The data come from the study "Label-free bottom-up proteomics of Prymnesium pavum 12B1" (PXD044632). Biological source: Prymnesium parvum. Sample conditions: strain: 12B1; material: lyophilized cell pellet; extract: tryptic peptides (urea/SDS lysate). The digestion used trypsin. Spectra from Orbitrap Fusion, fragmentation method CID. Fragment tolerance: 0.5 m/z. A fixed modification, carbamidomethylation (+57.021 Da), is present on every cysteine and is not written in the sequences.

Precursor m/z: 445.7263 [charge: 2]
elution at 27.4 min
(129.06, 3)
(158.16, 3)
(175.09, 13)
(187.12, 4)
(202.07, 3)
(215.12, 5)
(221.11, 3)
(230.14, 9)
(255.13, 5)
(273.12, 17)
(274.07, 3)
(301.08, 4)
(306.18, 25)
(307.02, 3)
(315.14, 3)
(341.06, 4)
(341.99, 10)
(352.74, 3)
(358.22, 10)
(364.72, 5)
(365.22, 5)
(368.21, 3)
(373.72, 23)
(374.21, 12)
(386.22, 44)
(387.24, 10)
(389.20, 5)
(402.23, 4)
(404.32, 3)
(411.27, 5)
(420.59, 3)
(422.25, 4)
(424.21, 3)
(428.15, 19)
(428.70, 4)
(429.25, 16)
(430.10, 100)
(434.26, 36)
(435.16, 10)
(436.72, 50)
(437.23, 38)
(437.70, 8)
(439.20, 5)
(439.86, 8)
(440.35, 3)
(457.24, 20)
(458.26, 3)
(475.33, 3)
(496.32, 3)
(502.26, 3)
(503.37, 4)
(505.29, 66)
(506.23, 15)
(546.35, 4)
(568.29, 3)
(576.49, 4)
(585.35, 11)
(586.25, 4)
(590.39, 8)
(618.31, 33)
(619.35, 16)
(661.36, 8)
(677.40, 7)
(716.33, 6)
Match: GSQLAQMR (near certain, 99%)
PTMs: none
Monoisotopic mass: 889.4440 Da
Precursor error: -6.7 ppm
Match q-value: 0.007
Source protein: RNA helicase (AB1Y20_023078, A0AB34JG25)
Order taken from the database: G1-S2
Explained peaks:
(129.06, 3) (unknown)
(158.16, 3) (y1-17)
(175.09, 13) (y1)
(187.12, 4) (unknown)
(202.07, 3) (unknown)
(215.12, 5) (unknown)
(221.11, 3) (unknown)
(230.14, 9) (unknown)
(255.13, 5) (b3-18)
(273.12, 17) (b3)
(274.07, 3) (unknown)
(301.08, 4) (unknown)
(306.18, 25) (y2)
(307.02, 3) (unknown)
(315.14, 3) (unknown)
(341.06, 4) (unknown)
(341.99, 10) (unknown)
(352.74, 3) (unknown)
(358.22, 10) (a4)
(364.72, 5) (unknown)
(365.22, 5) (unknown)
(368.21, 3) (b4-18)
(373.72, 23) (y6^2)
(374.21, 12) (unknown)
(386.22, 44) (b4)
(387.24, 10) (b4 isotope)
(389.20, 5) (unknown)
(402.23, 4) (unknown)
(404.32, 3) (unknown)
(411.27, 5) (unknown)
(420.59, 3) (unknown)
(422.25, 4) (unknown)
(424.21, 3) (unknown)
(428.15, 19) (unknown)
(428.70, 4) (unknown)
(429.25, 16) (unknown)
(430.10, 100) (unknown)
(434.26, 36) (y3)
(435.16, 10) (y3 isotope)
(436.72, 50) (prec-18^2)
(437.23, 38) (unknown)
(437.70, 8) (unknown)
(439.20, 5) (b5-18)
(439.86, 8) (unknown)
(440.35, 3) (unknown)
(457.24, 20) (b5)
(458.26, 3) (b5 isotope)
(475.33, 3) (unknown)
(496.32, 3) (unknown)
(502.26, 3) (unknown)
(503.37, 4) (unknown)
(505.29, 66) (y4)
(506.23, 15) (y4 isotope)
(546.35, 4) (unknown)
(568.29, 3) (b6-17)
(576.49, 4) (unknown)
(585.35, 11) (b6)
(586.25, 4) (b6 isotope)
(590.39, 8) (unknown)
(618.31, 33) (y5)
(619.35, 16) (y5 isotope)
(661.36, 8) (unknown)
(677.40, 7) (unknown)
(716.33, 6) (b7)